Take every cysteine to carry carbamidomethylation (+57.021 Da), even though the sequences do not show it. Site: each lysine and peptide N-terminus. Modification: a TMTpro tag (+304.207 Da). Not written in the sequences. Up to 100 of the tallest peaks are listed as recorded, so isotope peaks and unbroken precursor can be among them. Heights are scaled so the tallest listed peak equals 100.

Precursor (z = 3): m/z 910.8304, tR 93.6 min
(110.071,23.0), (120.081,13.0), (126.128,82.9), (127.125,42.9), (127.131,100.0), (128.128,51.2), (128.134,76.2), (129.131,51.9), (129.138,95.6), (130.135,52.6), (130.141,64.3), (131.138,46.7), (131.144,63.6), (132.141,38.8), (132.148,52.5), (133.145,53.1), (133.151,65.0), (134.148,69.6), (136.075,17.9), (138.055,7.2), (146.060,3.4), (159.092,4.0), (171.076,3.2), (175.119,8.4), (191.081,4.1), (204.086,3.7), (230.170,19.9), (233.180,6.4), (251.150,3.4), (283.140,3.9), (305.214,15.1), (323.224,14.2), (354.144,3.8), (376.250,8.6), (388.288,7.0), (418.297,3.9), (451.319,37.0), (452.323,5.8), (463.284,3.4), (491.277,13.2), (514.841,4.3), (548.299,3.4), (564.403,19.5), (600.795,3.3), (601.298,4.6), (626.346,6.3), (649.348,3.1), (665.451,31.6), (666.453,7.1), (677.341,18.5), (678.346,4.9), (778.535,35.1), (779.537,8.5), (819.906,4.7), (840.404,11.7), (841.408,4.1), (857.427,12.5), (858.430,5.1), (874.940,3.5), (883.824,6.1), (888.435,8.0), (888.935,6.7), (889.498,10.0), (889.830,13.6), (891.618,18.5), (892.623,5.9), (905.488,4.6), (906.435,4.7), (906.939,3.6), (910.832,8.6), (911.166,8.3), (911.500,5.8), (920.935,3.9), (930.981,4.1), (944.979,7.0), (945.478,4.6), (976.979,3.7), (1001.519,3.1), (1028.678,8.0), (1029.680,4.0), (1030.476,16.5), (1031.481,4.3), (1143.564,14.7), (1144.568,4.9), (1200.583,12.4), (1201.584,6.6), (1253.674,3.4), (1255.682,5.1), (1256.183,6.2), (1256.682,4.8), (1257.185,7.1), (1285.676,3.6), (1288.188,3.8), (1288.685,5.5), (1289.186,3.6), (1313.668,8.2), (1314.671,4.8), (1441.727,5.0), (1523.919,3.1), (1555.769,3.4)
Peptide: ADGEYW[+3.9949]LGLQNM[+15.9949]HLLTLK
Match probability: 90%
Modified residues: oxidation to kynurenine on W6 and oxidation on M12
Formula: C111[13C]14H198N26[15N]4O35S
Theoretical neutral mass: 2729.4708 Da
Precursor mass error: -0.5 ppm
Share of listed intensity explained: 86%
Backbone bonds with an ion: 17 of 17
Protein match: Microfibril-associated glycoprotein 4 (MFAP4, P55083)
Location: 106-123
Species: Homo sapiens
Observed mass: 2729.469 Da
Residues whose order the peaks leave open: none
Explained peaks: 110.071: imm. H | 126.128: tag reporter | 127.125: tag reporter | 127.131: tag reporter | 128.128: tag reporter | 128.134: tag reporter | 129.131: tag reporter | 129.138: tag reporter | 130.135: tag reporter | 130.141: tag reporter | 131.138: tag reporter | 131.144: tag reporter | 132.141: tag reporter | 132.148: tag reporter | 133.145: tag reporter | 133.151: tag reporter | 134.148: tag reporter | 136.075: imm. Y | 159.092: imm. W | 251.150: int. HL | 305.214: tag ion | 354.144: int. YW[+3.9949] | 376.250: b1 | 451.319: y1 | 452.323: y1 13C | 463.284: a2 | 491.277: b2 | 514.841: y6++ | 548.299: b3 | 564.403: y2 | 649.348: a4 | 665.451: y3 | 666.453: y3 13C | 677.341: b4 | 678.346: b4 13C | 778.535: y4 | 779.537: y4 13C | 840.404: b5 | 841.408: b5 13C | 889.498: p-CH4SO+++ | 889.830: p-CH4SO+++ 13C | 891.618: y5 | 892.623: y5 13C | 910.832: p+++ | 911.166: p+++ 13C | 911.500: p+++ 13C2 | 976.979: b14++ | 1028.678: y6 | 1029.680: y6 13C | 1030.476: b6 | 1031.481: b6 13C | 1143.564: b7 | 1144.568: b7 13C | 1200.583: b8 | 1201.584: b8 13C | 1285.676: a9 | 1313.668: b9 | 1314.671: b9 13C | 1441.727: b10 | 1523.919: y11-CH4SO | 1555.769: b11

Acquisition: Species: Homo sapiens. Digestion: trypsin. The spectra come from Orbitrap Exploris 480, and fragmentation was by HCD.